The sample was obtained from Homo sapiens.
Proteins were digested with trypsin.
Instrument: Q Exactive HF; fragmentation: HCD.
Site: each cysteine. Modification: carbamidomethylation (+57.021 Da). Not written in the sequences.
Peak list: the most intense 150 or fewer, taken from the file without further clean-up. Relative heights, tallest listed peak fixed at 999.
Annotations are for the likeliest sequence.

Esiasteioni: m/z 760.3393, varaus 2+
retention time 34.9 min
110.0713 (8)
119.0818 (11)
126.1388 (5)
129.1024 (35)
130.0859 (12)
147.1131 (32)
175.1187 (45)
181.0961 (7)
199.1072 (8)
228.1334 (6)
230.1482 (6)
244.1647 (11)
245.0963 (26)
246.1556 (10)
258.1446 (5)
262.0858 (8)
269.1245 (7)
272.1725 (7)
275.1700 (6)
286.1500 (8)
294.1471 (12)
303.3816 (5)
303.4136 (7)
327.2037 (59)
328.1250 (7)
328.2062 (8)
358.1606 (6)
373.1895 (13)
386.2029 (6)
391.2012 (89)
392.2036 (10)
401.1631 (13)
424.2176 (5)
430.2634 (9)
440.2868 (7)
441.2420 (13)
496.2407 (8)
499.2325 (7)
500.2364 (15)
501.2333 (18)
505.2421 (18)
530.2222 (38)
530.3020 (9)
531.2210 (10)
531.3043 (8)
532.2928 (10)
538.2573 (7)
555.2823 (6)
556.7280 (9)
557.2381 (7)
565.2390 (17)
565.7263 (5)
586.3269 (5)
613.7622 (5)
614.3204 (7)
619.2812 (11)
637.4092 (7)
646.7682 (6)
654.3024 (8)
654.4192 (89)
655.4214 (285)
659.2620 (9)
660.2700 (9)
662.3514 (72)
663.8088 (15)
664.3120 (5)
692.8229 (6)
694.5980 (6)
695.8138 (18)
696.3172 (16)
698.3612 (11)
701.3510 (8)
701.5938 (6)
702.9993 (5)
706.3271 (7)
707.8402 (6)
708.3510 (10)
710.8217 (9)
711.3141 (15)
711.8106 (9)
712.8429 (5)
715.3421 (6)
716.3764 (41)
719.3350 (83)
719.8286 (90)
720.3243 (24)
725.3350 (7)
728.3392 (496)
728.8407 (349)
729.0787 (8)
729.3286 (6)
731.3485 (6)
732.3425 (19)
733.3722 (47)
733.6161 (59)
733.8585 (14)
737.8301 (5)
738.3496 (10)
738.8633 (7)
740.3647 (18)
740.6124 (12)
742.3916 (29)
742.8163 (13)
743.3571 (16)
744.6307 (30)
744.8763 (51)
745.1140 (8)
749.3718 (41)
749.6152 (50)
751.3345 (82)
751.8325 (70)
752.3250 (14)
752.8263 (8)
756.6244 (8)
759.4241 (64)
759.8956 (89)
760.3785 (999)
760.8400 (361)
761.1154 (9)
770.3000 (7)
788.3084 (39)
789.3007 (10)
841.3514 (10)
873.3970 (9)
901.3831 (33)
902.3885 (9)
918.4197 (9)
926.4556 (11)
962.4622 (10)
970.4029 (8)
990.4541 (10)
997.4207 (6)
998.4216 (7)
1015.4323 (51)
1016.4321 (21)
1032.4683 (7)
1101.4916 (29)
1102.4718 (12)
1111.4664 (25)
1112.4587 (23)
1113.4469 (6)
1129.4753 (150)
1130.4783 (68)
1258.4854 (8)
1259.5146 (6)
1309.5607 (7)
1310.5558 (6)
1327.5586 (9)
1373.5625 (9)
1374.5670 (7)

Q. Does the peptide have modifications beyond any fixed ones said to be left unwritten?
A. The answer is yes: oxidation on M11.

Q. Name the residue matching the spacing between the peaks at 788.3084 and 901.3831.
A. Taking the difference yields 113.0747, in agreement with leucine or isoleucine (L/I), residue mass 113.0841.

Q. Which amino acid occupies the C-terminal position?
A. Lysine, written K.

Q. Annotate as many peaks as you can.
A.
| m/z | ion |
|---|---|
| 129.1024 | y1-H2O |
| 130.0859 | y1-NH3 |
| 147.1131 | y1 |
| 230.1482 | y2-CH4SO |
| 269.1245 | b2-NH3 |
| 286.1500 | b2 |
| 294.1471 | y2 |
| 327.2037 | y3-CH4SO |
| 328.2062 | y3-CH4SO isotope |
| 373.1895 | y3-H2O |
| 391.2012 | y3 |
| 392.2036 | y3 isotope |
| 441.2420 | y4-CH4SO |
| 505.2421 | y4 |
| 530.2222 | b4 |
| 531.2210 | b4 isotope |
| 556.7280 | b9-NH3(2+) |
| 565.2390 | b9(2+) |
| 613.7622 | b10(2+) |
| 619.2812 | y5 |
| 659.2620 | b5 |
| 695.8138 | y11(2+) |
| 696.3172 | y11(2+) isotope |
| 715.3421 | y6-NH3 |
| 728.3392 | precursor-CH4SO(2+) |
| 728.8407 | precursor-CH4SO(2+) isotope |
| 751.3345 | precursor-H2O(2+) |
| 751.8325 | precursor-H2O(2+) isotope |
| 770.3000 | b6-H2O |
| 788.3084 | b6 |
| 873.3970 | a7 |
| 901.3831 | b7 |
| 902.3885 | b7 isotope |
| 926.4556 | y8-CH4SO |
| 990.4541 | y8 |
| 997.4207 | b8-H2O |
| 998.4216 | b8-H2O isotope |
| 1015.4323 | b8 |
| 1016.4321 | b8 isotope |
| 1111.4664 | b9-H2O |
| 1129.4753 | b9 |
| 1130.4783 | b9 isotope |
| 1309.5607 | b11-CH4SO |
| 1310.5558 | b11-CH4SO isotope |
| 1373.5625 | b11 |
| 1374.5670 | b11 isotope |

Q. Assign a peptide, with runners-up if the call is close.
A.
* EREDEELNNPM(+15.99)K, very strong, 99%

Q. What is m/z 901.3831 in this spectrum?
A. You are looking at b7 at m/z 901.3831, which corresponds to the first 7 residues (EREDEEL), charge 1+.